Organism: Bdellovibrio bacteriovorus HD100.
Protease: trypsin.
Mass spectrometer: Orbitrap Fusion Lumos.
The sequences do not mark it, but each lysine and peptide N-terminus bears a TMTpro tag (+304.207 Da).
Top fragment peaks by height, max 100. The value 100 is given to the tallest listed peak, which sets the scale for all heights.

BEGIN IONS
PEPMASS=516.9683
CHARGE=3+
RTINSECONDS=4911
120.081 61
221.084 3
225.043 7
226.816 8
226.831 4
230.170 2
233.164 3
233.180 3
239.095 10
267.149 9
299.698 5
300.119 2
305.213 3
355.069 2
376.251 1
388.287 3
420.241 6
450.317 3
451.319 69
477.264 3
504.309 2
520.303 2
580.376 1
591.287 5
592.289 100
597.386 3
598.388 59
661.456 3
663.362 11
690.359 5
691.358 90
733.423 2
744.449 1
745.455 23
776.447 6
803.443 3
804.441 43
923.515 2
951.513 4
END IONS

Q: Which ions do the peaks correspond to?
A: 592.29 b3, 691.36 b4, 451.32 y1, 120.08 F immonium, 598.39 y2, 804.44 b5, 745.46 y3, 663.36 a4, 776.45 a5, 420.24 b1, 299.70 y2++, 951.51 b6, 305.21 cleaved tag, 477.26 b2, 923.52 a6, 580.38 y2-H2O

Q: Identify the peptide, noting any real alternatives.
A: DGDVLFFK
P(correct): 99%

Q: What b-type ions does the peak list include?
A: b1, b2, b3, b4, b5 and b6.

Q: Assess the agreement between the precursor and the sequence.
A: Error -0.9 ppm vs. calculated m/z 516.9688.

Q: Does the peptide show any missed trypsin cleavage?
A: No site was missed.